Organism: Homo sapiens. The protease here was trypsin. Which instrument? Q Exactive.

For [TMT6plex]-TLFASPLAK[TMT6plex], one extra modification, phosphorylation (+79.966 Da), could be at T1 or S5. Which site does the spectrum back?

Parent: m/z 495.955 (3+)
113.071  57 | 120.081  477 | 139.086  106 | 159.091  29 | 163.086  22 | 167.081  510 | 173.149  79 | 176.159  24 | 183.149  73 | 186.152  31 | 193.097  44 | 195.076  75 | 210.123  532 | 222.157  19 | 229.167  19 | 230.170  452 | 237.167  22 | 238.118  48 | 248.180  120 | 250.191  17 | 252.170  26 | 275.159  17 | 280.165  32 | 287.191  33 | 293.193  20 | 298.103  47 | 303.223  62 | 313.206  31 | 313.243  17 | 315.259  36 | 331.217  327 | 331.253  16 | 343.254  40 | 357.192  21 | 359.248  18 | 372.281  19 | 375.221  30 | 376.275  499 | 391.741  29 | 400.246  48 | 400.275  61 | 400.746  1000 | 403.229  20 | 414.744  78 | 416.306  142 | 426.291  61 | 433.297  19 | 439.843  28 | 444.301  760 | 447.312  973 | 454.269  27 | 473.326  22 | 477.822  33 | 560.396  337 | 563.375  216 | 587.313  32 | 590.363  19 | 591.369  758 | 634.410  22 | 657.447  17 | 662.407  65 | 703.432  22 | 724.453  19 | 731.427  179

The residue carrying it is S5: [TMT6plex]-TLFAS[Phospho]PLAK[TMT6plex]. The site that agrees with b1 at 331.217, b2 at 444.301 and b3 at 591.369 is S5 and not T1.

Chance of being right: 0.99
Ions assigned: [(120.081, "immonium F"), (230.170, "whole tag"), (303.223, "a1"), (331.217, "b1"), (359.248, "y1-NH3"), (376.275, "y1"), (416.306, "a2"), (426.291, "b2-H2O"), (444.301, "b2"), (447.312, "y2"), (560.396, "y3"), (563.375, "a3"), (591.369, "b3"), (634.410, "a4"), (657.447, "y4"), (662.407, "b4"), (731.427, "b5-H3PO4")]